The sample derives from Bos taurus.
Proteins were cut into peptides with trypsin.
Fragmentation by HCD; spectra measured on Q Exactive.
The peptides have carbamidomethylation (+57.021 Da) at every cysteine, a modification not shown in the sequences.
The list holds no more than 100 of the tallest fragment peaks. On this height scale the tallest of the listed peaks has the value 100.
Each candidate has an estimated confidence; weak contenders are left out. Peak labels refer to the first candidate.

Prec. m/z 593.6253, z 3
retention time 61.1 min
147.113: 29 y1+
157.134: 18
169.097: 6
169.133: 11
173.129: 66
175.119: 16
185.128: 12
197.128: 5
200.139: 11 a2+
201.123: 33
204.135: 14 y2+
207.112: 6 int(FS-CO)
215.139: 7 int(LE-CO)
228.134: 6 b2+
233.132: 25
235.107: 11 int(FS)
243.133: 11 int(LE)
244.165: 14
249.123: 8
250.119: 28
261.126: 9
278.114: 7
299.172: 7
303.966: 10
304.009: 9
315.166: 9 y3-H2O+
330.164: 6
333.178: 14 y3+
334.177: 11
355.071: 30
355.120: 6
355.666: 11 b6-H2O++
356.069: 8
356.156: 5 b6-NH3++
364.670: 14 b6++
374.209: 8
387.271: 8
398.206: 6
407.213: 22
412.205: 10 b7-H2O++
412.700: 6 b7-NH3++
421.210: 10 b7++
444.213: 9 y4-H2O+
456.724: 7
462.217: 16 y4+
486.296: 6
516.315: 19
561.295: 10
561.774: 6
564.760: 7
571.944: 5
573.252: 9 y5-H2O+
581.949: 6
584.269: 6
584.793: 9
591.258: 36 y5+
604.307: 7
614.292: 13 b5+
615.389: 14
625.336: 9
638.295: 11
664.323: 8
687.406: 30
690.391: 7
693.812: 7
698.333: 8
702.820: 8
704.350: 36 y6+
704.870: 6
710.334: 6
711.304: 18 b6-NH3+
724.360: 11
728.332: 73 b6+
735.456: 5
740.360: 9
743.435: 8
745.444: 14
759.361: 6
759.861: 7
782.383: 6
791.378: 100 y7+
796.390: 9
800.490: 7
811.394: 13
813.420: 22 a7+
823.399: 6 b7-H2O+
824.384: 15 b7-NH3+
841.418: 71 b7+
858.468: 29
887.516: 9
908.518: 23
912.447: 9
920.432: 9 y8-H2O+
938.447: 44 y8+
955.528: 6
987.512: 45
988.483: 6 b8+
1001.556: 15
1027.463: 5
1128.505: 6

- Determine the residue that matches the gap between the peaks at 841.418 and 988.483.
  The gap equals 147.065 and corresponds to phenylalanine (F), which has a residue mass of 147.068.

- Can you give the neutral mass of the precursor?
  1777.854 Da, which is the difference m/z − 1.00728 multiplied by 3.

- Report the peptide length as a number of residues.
  Number of residues: 15.

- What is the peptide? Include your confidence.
  QVRDDNLFSLEEEGK, probability 99%
Apparently also in the isolation window: SLEDQVEVLR (2+), giving y1+ 175.12, b2+ 201.12, b3+ 330.16, y3+ 387.27, y4+ 516.32, y7+ 858.47, y8+ 987.51